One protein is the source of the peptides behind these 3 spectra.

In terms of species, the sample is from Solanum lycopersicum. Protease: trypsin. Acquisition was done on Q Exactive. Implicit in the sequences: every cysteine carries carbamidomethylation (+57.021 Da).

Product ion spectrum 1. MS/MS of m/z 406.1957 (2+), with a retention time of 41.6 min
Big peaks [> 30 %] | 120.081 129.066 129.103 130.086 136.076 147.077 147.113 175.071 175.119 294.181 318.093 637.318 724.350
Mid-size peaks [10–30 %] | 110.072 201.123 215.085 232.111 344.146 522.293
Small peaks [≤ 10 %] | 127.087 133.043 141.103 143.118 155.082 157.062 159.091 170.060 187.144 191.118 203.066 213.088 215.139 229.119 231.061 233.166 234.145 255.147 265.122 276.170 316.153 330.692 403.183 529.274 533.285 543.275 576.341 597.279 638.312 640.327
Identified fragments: {"y1+ +K": 147.11, "y2+ +F": 294.18, "y4+ +DL": 522.29, "y5+ +D": 637.32, "y6+ +S": 724.35, "b2+ +SS": 175.07, "y1-H2O+": 129.10, "y1-NH3+": 130.09, "y2-H2O+": 276.17, "b2-H2O+": 157.06, "a2+": 147.08, "internal DL-CO": 201.12, "internal SD": 203.07, "internal DL": 229.12, "internal DD": 231.06, "internal SDD": 318.09, "internal DDL": 344.15, "imm F": 120.08}
Ranking:
1) SSDDLFK (99%)

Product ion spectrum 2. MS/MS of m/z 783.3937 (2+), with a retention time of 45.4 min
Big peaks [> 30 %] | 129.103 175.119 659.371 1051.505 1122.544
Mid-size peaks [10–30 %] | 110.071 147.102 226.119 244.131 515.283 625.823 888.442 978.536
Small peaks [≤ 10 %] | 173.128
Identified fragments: {"y1+ +R": 175.12, "y5+": 659.37, "y7+ +ND": 888.44, "y8+ +Y": 1051.51, "y9+ +A": 1122.54, "y10++ +K": 625.82, "b5+": 515.28, "a2+": 173.13, "internal DK": 244.13}
Ranking:
1) ISDKAYNDEEIIR (99%)

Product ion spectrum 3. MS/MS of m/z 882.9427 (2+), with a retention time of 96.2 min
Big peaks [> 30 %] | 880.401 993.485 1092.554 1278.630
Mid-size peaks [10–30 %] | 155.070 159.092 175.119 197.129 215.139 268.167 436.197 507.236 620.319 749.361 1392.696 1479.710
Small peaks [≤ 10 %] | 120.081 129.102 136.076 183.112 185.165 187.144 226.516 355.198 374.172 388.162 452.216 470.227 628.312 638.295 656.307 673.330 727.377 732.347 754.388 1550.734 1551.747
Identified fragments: {"y1+ +R": 175.12, "y3+ +CT": 436.20, "y4+ +A": 507.24, "y5+ +I": 620.32, "y6+ +E": 749.36, "y7+ +M": 880.40, "y8+ +I": 993.49, "y9+ +V": 1092.55, "y10+ +W": 1278.63, "y12+ +SN": 1479.71, "y13+ +A": 1550.73, "b2+ +LT": 215.14, "b6+": 673.33, "b2-H2O+": 197.13, "b3-H2O+": 268.17, "b4-H2O+": 355.20, "b5-NH3+": 470.23, "b6-NH3+": 656.31, "b7-H2O+": 754.39, "a2+": 187.14, "internal IME": 374.17, "internal SNW": 388.16, "imm W": 159.09, "y13+ 13C": 1551.75}
Ranking:
1) LTASNWVIMEIACTR (99%)

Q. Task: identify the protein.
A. Annexin (AN35, A0A3Q7G528).

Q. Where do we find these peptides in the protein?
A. LTASNWVIMEIACTR (99-113), SSDDLFK (114-120), ISDKAYNDEEIIR (179-191).

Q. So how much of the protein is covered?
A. Sequence coverage: 35/316 residues, 11%.